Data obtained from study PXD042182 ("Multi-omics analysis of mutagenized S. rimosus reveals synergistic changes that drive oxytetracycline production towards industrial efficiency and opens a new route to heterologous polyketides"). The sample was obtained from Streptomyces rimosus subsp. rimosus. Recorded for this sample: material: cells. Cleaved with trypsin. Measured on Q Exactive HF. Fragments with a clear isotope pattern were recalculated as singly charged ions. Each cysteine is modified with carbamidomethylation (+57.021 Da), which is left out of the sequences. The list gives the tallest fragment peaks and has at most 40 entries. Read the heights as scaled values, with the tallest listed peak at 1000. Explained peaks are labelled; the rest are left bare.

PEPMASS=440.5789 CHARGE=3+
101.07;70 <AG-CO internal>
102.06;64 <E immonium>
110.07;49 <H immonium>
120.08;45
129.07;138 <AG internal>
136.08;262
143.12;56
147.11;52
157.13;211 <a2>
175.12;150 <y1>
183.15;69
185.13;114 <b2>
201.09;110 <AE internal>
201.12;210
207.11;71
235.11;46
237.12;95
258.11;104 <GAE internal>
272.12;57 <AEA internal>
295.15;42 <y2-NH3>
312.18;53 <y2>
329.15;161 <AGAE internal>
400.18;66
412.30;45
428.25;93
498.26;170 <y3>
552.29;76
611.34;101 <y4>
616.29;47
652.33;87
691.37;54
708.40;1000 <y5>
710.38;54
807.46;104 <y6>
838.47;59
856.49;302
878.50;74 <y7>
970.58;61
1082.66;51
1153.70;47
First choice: LAGAEAVPLWHR (prob. 0.99)
Error: +0.2 ppm
Explained intensity: 59%
Backbone bonds with an ion: 8 of 11
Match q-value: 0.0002
From protein: Phosphoribosylformylglycinamidine synthase subunit PurQ (purQ, A0ABY3Z311)
Protein positions: 25-36
Species: Streptomyces rimosus
Residues whose order the peaks leave open: L1-A2, G3-E5